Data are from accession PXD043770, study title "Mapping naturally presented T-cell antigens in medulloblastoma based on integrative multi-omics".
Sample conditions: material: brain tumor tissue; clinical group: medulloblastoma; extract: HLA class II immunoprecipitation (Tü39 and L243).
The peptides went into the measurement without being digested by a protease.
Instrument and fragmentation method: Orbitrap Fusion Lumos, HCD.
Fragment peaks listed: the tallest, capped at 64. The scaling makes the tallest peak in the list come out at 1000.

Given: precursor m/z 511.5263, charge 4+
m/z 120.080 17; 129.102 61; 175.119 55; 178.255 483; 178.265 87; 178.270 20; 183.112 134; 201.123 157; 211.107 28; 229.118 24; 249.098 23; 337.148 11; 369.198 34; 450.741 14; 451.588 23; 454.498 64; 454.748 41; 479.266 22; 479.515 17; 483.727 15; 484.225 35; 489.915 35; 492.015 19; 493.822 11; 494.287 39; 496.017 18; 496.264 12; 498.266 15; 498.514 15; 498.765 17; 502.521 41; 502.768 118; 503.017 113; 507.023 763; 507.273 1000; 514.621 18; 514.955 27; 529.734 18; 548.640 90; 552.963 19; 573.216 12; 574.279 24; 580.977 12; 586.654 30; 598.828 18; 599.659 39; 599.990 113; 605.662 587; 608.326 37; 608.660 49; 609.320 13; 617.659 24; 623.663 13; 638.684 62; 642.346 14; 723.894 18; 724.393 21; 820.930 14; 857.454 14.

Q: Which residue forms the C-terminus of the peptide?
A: Arginine, symbol R.

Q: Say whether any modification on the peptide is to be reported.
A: No.

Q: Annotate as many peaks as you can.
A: 175.119 y1 +R; 369.198 y3 +GH; 484.225 y4 +D; 498.765 y8 2+; 598.828 y10 2+ +TV; 451.588 y11 3+ +R; 494.287 y12 3+ +K; 548.640 y13 3+ +Y; 586.654 y14 3+ +N; 605.662 y15 3+ +G; 454.498 y15 4+; 638.684 y16 3+ +V; 479.266 y16 4+; 229.118 b2 +EV; 623.663 b16 3+; 211.107 b2-H2O; 857.454 b15-H2O 2+; 201.123 a2; 507.023 parent-H2O 4+; 507.273 parent-NH3 4+; 454.748 y15 4+ isotope; 479.515 y16 4+ isotope

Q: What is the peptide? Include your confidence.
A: EVGNYKRTVKRIDDGHR 99%